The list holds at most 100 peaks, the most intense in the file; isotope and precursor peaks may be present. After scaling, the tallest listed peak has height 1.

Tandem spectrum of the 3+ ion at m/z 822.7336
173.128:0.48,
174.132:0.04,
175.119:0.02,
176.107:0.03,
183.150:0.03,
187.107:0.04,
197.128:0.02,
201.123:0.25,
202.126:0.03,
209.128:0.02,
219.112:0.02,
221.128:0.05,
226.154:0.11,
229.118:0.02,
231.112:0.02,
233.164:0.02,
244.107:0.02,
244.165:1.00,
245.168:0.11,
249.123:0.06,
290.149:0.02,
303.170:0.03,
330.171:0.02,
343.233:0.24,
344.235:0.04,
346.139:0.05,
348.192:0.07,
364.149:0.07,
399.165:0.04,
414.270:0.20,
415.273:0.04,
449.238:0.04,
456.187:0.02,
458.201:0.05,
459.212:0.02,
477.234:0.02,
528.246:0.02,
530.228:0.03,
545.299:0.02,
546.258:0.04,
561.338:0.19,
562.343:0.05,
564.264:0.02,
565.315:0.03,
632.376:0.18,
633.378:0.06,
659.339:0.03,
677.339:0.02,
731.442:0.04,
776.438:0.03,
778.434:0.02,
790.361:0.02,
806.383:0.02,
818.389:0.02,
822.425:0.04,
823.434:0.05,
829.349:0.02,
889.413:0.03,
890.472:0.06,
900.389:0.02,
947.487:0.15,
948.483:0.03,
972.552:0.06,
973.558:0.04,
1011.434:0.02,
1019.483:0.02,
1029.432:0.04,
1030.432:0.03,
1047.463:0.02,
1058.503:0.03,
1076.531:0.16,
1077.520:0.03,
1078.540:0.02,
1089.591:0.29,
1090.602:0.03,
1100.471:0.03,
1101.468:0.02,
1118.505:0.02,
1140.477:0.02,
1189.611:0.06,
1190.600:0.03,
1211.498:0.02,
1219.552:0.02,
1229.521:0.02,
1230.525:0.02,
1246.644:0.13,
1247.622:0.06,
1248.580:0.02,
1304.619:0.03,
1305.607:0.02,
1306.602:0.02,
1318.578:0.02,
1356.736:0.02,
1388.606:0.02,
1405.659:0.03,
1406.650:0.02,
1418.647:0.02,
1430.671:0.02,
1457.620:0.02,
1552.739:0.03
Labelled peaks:
  244.165 y2 +PK
  343.233 y3 +V
  414.270 y4 +A
  561.338 y5 +F
  632.376 y6 +A
  731.442 y7 +V
  1019.483 y9 +HC(+47.98)
  201.123 b2 +SL
  348.192 b3 +F
  449.238 b4 +T
  564.264 b5 +D
  806.383 b7 +LE
  226.154 y2-H2O
  546.258 b5-H2O
  659.339 b6-H2O
  1430.671 b13-NH3
  173.128 a2
  197.128 int(VP)
  219.112 int(AF)
  221.128 int(FT-CO)
  229.118 int(DL)
  231.112 int(FT-H2O)
  249.123 int(FT)
  290.149 int(AFA)
  346.139 int(FTD-H2O)
  364.149 int(FTD)
  477.234 int(LFTD)
  174.132 a2 isotope
  202.126 b2 isotope
  245.168 y2 isotope
  344.235 y3 isotope
  415.273 y4 isotope
  562.343 y5 isotope
  633.378 y6 isotope
Sequence: SLFTDLEAENDVLHC(+47.98)VAFAVPK
Certainty: 0.85
Formula: C109H168N26O37S
Calculated monoisotopic mass: 2465.1784 Da
Precursor error: +0.2 ppm
Cleavages seen: 12 of 21
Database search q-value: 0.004
Protein match: Alpha-2-macroglobulin (A2M, P01023)

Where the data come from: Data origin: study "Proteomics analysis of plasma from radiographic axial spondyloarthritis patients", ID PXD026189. The sample analysed here came from Homo sapiens. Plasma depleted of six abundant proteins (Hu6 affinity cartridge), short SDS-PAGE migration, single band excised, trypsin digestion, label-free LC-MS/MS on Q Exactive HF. Sample details: material: depleted plasma; treatment: adalimumab; clinical group: axial spondyloarthritis, non-responder. Protease: trypsin. What were the spectra measured on? Q Exactive HF.